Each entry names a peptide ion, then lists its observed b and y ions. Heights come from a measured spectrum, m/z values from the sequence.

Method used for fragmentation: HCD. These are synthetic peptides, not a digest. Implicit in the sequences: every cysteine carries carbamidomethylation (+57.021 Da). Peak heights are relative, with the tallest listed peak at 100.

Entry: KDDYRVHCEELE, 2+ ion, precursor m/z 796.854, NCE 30
148.060 / 6 <y1>
244.129 / 4 <b2>
261.145 / 9 <y2>
359.156 / 12 <b3>
390.187 / 1 <y3>
457.728 / 4 <b7^2>
537.743 / 10 <b8^2>
602.264 / 30 <b9^2>
617.780 / 3 <y9^2>
666.786 / 100 <b10^2>
675.293 / 4 <y10^2>
678.321 / 8 <b5>
723.328 / 57 <b11^2>
732.807 / 6 <y11^2>
777.389 / 6 <b6>
816.319 / 6 <y6>
914.448 / 19 <b7>
1071.489 / 2 <y8>
1074.479 / 1 <b8>
1203.521 / 3 <b9>
1234.552 / 7 <y9>
1332.564 / 3 <b10>
1349.579 / 3 <y10>
1464.606 / 2 <y11>

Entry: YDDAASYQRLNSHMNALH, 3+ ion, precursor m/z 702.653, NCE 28
156.077 / 100 <y1>
269.161 / 14 <y2>
279.098 / 36 <b2>
340.198 / 5 <y3>
361.674 / 3 <y6^2>
394.124 / 52 <b3>
405.190 / 2 <y7^2>
454.241 / 8 <y4>
465.162 / 12 <b4>
536.199 / 3 <b5>
585.281 / 11 <y5>
596.804 / 4 <y10^2>
660.833 / 8 <y11^2>
722.340 / 4 <y6>
742.365 / 18 <y12^2>
761.339 / 5 <b13^2>
785.881 / 60 <y13^2>
809.372 / 3 <y7>
821.399 / 75 <y14^2>
826.860 / 3 <b14^2>
856.918 / 37 <y15^2>
883.881 / 12 <b15^2>
914.431 / 65 <y16^2>
919.400 / 19 <b16^2>
923.415 / 3 <y8>
971.945 / 51 <y17^2>
975.942 / 12 <b17^2>

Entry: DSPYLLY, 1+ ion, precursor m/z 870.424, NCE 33
182.081 / 6 <y1>
203.066 / 6 <b2>
295.165 / 10 <y2>
300.119 / 37 <b3>
463.182 / 100 <b4>
576.266 / 65 <b5>
668.365 / 8 <y5>
689.350 / 11 <b6>